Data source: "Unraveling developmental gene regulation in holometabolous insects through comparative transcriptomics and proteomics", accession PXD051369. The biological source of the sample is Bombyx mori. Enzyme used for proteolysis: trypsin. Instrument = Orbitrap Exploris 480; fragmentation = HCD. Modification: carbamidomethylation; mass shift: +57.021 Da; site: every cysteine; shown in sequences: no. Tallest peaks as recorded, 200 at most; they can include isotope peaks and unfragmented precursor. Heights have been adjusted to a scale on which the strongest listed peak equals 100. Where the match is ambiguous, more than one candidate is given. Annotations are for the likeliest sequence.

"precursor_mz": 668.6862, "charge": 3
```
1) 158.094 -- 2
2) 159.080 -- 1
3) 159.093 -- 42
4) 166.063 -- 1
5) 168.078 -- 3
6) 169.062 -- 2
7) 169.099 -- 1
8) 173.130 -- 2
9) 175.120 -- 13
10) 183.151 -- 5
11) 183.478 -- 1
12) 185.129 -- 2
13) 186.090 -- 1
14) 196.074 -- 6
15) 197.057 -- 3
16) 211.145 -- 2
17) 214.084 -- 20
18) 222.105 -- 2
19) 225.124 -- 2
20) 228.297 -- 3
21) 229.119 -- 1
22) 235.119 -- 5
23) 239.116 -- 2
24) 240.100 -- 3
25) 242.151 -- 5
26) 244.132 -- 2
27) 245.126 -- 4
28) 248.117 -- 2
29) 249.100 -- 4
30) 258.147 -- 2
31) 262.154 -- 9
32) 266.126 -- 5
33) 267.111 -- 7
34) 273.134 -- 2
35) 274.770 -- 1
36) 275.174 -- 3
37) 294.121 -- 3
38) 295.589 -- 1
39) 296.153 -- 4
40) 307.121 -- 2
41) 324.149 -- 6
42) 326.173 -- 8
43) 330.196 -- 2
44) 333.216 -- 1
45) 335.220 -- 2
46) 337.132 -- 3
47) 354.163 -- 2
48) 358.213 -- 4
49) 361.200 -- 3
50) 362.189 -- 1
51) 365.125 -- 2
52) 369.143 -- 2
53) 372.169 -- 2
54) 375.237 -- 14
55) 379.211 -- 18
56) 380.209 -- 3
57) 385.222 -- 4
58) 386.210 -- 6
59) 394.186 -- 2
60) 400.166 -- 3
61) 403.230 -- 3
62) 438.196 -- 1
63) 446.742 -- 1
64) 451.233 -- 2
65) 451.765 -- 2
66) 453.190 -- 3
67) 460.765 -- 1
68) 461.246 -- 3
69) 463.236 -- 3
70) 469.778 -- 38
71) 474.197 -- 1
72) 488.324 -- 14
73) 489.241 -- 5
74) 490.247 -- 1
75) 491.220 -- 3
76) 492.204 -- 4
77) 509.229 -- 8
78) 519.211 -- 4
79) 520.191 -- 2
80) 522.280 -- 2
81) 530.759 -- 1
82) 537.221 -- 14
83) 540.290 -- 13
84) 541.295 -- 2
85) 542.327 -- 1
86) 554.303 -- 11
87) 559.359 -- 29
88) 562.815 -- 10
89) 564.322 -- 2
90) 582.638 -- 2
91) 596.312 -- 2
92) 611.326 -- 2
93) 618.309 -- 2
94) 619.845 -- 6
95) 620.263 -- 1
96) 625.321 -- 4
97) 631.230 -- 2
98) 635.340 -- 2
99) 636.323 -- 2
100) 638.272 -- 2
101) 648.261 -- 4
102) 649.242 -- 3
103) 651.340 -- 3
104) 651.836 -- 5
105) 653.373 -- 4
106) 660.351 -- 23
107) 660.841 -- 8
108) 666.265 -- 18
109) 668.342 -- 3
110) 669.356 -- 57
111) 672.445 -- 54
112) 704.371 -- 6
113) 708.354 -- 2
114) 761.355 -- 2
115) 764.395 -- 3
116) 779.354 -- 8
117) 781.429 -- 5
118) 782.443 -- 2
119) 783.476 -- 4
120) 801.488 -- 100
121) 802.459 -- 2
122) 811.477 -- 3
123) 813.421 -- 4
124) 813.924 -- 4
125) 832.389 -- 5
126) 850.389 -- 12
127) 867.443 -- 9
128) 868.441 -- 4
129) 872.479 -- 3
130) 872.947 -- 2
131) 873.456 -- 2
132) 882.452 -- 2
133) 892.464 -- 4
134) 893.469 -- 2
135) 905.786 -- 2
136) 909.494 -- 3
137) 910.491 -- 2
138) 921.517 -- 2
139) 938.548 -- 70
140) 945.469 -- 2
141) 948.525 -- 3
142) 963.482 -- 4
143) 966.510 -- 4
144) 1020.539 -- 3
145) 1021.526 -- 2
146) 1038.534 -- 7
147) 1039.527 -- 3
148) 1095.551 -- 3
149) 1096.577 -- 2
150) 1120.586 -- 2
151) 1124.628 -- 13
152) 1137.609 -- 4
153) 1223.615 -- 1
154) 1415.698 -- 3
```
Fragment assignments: 275.17 [y(2)]; 403.23 [y(3)]; 540.29 [y(4)]; 653.37 [y(5)]; 781.43 [y(6)]; 909.49 [y(7)]; 1038.53 [y(8)]; 1137.61 [y(9)]; 1415.70 [y(11)]; 708.35 [y(11)^2+]; 813.42 [y(13)^2+]; 242.15 [b(2)]; 379.21 [b(3)]; 704.37 [b(6)]; 867.44 [b(7)]; 966.51 [b(8)]; 1095.55 [b(9)]; 1223.62 [b(10)]; 258.15 [y(2)-NH3]; 385.22 [y(3)-H2O]; 386.21 [y(3)-NH3]; 522.28 [y(4)-H2O]; 764.40 [y(6)-NH3]; 892.46 [y(7)-NH3]; 446.74 [y(7)-NH3^2+]; 1020.54 [y(8)-H2O]; 1021.53 [y(8)-NH3]; 1120.59 [y(9)-NH3]; 872.95 [y(14)-H2O^2+]; 225.12 [b(2)-NH3]; 361.20 [b(3)-H2O]; 362.19 [b(3)-NH3]; 541.30 [y(4) iso1]; 813.92 [y(13)^2+ iso1]; 868.44 [b(7) iso1]; 873.46 [y(14)-H2O^2+ iso1]; 893.47 [y(7)-NH3 iso1]; 910.49 [y(7) iso1]
Sequence: IQHPLDYVEQQIHQQK
Match probability: 90%
Mass error: +7.1 ppm
Intensity explained: 15%
Backbone bonds with an ion: 12 of 15
Specificity: one end was not made by the enzyme
Residues the ladder does not order: I1-Q2, P4-L5, Q15-K16